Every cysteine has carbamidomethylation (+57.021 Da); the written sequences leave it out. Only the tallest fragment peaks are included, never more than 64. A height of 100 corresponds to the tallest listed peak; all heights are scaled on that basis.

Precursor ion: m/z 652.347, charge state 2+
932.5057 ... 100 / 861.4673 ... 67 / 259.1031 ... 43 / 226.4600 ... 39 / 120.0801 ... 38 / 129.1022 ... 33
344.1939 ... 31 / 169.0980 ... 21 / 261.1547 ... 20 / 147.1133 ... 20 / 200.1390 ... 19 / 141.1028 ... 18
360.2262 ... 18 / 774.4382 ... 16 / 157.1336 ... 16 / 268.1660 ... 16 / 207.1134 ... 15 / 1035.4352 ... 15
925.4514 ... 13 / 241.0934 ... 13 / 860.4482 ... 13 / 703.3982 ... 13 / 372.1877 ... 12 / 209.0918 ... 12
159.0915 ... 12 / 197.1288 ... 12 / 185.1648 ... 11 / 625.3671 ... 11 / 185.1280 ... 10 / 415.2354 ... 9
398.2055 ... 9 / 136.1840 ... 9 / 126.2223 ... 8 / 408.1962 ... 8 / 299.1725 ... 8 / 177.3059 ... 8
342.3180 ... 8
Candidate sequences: {"GSNIASATELVNK": "99%"}
Calculated mass: 1302.6779 Da
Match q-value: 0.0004
Order not shown by the fragments: G1-N3, T8-L10
Peak assignments:
932.5057 ... 100 <y9> / 861.4673 ... 67 <y8> / 259.1031 ... 43 <b3> / 226.4600 ... 39 <?> / 120.0801 ... 38 <?> / 129.1022 ... 33 <y1-H2O>
344.1939 ... 31 <a4> / 169.0980 ... 21 <?> / 261.1547 ... 20 <y2> / 147.1133 ... 20 <y1> / 200.1390 ... 19 <?> / 141.1028 ... 18 <?>
360.2262 ... 18 <y3> / 774.4382 ... 16 <y7> / 157.1336 ... 16 <int(IA-CO)> / 268.1660 ... 16 <?> / 207.1134 ... 15 <?> / 1035.4352 ... 15 <?>
925.4514 ... 13 <?> / 241.0934 ... 13 <b3-H2O> / 860.4482 ... 13 <?> / 703.3982 ... 13 <y6> / 372.1877 ... 12 <b4> / 209.0918 ... 12 <?>
159.0915 ... 12 <?> / 197.1288 ... 12 <?> / 185.1648 ... 11 <?> / 625.3671 ... 11 <?> / 185.1280 ... 10 <int(IA)> / 415.2354 ... 9 <?>
398.2055 ... 9 <?> / 136.1840 ... 9 <?> / 126.2223 ... 8 <?> / 408.1962 ... 8 <?> / 299.1725 ... 8 <int(NIA)> / 177.3059 ... 8 <?>
342.3180 ... 8 <?>

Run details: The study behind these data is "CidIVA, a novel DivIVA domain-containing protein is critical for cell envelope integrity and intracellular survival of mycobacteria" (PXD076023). Conditions of this sample: organism: Mycobacterium smegmatis; material: cell lysate immunoprecipitate; treatment: anti-FLAG pull-down; time: 12 h growth. Peptides were generated by digestion with trypsin. Mass spectrometer orbitrap, fragmentation HCD.